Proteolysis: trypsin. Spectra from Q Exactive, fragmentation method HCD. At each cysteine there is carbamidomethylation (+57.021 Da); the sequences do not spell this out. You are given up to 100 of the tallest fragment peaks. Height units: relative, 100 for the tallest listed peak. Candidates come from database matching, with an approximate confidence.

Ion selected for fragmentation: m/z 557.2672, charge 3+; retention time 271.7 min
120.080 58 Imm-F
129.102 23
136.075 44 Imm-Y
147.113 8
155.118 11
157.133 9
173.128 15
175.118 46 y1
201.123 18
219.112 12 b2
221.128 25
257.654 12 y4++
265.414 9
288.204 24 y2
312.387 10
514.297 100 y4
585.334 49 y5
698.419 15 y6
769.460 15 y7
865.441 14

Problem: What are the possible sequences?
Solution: FAMDGYSEALAPELR [high, 99%]

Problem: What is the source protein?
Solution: Retinol dehydrogenase 8 (TRIADDRAFT_63470, B3RJC7, Trichoplax adhaerens), residues 158 to 172.

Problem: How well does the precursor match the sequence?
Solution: A theoretical m/z of 557.2679 puts the error at -1.2 ppm.

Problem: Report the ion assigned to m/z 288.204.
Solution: Ion y2 is the peak at m/z 288.204: the last 2 residues (LR), charge 1+.

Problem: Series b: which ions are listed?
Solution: b2.